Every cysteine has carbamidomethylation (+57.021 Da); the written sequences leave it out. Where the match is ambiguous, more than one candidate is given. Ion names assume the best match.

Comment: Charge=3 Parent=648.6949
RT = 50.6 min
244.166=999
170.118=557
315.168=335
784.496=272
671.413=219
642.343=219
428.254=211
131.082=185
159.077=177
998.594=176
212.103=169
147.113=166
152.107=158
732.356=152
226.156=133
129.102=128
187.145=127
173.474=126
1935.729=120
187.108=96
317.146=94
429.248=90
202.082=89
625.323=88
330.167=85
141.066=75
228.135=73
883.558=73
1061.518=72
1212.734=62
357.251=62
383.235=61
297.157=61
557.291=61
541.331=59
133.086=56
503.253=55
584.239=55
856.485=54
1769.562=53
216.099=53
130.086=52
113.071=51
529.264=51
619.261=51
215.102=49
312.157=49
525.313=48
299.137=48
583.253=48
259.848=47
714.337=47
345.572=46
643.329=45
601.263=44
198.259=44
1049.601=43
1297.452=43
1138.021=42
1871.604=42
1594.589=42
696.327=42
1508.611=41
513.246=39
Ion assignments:
  129.102 y(1)-18
  130.086 y(1)-17
  131.082 a(2)
  141.066 b(2)-18
  147.113 y(1)
  159.077 b(2)
  187.108 internal-DV-28
  202.082 internal-SN
  212.103 b(3)-18
  215.102 internal-DV
  216.099 internal-TN
  226.156 y(2)-18
  228.135 internal-NL
  244.166 y(2)
  297.157 internal-LSN-18
  299.137 b(4)-18
  315.168 internal-LSN
  317.146 b(4)
  330.167 internal-K(hib)D
  357.251 y(3)
  428.254 internal-LSNL
  557.291 internal-NLK(hib)D
  601.263 b(7)-18
  671.413 y(6)
  714.337 b(8)-18
  732.356 b(8)
  784.496 y(7)
  883.558 y(8)
  998.594 y(9)
  1061.518 b(10)
  1212.734 y(10)
Candidate sequences: {"ASASSTNLK(hib)DVLSNLIPK": 0.90}
Chemical formula: C84H146N22O30
Calculated monoisotopic mass: 1943.0575 Da
Error: +2.7 ppm
Share of listed intensity explained: 63%
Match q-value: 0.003
From protein: Citrate synthase, mitochondrial (Cs, Q9CZU6)
Position in protein: 26-43
Species: Mus musculus
Observed mass: 1943.063 Da
Peptide ends: one end was not made by the enzyme

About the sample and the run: Organism(s): Mus musculus. The digest was prepared with trypsin. Fragment spectra were generated by HCD and measured on Q Exactive Plus.